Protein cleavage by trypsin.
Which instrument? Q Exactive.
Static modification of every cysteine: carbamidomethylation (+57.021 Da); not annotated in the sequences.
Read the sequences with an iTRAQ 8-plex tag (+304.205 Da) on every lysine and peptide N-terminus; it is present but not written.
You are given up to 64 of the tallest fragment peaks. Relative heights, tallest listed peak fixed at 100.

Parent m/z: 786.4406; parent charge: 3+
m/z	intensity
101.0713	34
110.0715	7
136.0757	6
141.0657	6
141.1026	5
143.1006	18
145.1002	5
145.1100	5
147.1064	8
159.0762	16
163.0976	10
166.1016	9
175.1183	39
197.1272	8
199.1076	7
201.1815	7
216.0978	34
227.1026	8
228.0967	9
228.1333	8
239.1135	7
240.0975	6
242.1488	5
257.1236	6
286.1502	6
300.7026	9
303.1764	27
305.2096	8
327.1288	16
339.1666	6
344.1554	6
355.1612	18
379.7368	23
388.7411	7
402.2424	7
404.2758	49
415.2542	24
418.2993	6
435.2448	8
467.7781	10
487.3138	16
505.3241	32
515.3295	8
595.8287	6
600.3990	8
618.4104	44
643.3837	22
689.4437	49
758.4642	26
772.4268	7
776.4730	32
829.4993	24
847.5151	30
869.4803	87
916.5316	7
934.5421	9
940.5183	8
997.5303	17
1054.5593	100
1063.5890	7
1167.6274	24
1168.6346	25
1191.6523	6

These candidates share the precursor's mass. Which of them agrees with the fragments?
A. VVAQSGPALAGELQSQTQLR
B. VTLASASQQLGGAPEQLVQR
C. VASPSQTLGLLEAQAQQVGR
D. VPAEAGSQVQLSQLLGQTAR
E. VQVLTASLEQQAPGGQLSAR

The answer is B, VTLASASQQLGGAPEQLVQR.

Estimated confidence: very high, 99%
Peak assignments: 101.0713 = Q immonium, 141.0657 = int. AS-H2O, 159.0762 = int. AS, 175.1183 = y1, 199.1076 = int. PE-CO, 216.0978 = int. SQ, 227.1026 = int. PE, 228.1333 = int. VQ, 242.1488 = int. QL, 257.1236 = int. QQ, 286.1502 = y2-NH3, 303.1764 = y2, 305.2096 = tag ion, 344.1554 = int. SQQ, 355.1612 = int. PEQ, 402.2424 = y3, 404.2758 = b1, 435.2448 = y7++, 487.3138 = b2-H2O, 505.3241 = b2, 515.3295 = y4, 600.3990 = b3-H2O, 618.4104 = b3, 643.3837 = y5, 689.4437 = b4, 758.4642 = b5-H2O, 772.4268 = y6, 776.4730 = b5, 829.4993 = b6-H2O, 847.5151 = b6, 869.4803 = y7, 916.5316 = b7-H2O, 934.5421 = b7, 940.5183 = y8, 997.5303 = y9, 1054.5593 = y10, 1167.6274 = y11, 1168.6346 = y11 13C